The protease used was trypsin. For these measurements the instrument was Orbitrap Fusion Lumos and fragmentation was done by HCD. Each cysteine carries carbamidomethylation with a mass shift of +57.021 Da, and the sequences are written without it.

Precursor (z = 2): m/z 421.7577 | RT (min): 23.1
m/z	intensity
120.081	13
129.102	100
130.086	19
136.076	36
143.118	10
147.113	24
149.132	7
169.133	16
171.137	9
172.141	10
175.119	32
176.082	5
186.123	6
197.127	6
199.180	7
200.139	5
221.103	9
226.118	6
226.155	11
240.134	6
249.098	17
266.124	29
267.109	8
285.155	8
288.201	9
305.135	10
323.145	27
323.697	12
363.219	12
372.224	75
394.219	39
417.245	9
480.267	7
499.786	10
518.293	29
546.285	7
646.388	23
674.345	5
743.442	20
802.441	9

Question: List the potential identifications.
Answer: VPKTEIR - 0.99

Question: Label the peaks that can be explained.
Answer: 372.224 y6 2+ | 175.119 y1 | 518.293 y4 | 646.388 y5 | 743.442 y6 | 169.133 a2 | 363.219 y6-H2O 2+ | 323.697 y5 2+ | 288.201 y2 | 417.245 y3 | 197.127 b2

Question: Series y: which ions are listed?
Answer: y1, y2, y3, y4, y5 and y6.

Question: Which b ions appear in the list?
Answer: b2.

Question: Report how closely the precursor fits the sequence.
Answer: Expected m/z 421.7584; deviation -1.5 ppm.